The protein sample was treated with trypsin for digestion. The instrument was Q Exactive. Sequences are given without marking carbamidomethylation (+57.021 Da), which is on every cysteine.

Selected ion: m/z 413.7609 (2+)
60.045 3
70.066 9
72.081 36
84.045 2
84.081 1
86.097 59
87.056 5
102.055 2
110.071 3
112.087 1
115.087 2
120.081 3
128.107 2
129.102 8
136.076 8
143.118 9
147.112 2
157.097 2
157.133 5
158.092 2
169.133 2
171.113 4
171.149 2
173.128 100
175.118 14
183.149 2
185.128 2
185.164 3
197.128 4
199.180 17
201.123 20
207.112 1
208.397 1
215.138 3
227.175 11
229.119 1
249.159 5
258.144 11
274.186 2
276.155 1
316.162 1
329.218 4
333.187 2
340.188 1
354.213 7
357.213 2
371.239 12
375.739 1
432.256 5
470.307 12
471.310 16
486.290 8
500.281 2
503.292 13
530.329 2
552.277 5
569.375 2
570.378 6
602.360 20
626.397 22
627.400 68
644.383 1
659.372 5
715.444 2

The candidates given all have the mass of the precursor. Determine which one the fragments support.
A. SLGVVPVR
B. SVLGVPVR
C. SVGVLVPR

A
Matches (b and y ions) = 9 for A, 5 for B and 2 for C.

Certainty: 0.99
Peak identities:
175.118  y1+
274.186  y2+
371.239  y3+
470.307  y4+
569.375  y5+
626.397  y6+
201.123  b2+
258.144  b3+
357.213  b4+
158.092  y1-NH3+
354.213  y3-NH3+
60.045  a1+
173.128  a2+
329.218  a4+
129.102  int. GV-CO
143.118  int. LG-CO
157.097  int. GV
169.133  int. VP-CO
171.113  int. LG
197.128  int. VP
70.066  imm(P)
72.081  imm(V)
86.097  imm(L/I)
112.087  imm(R-NH3)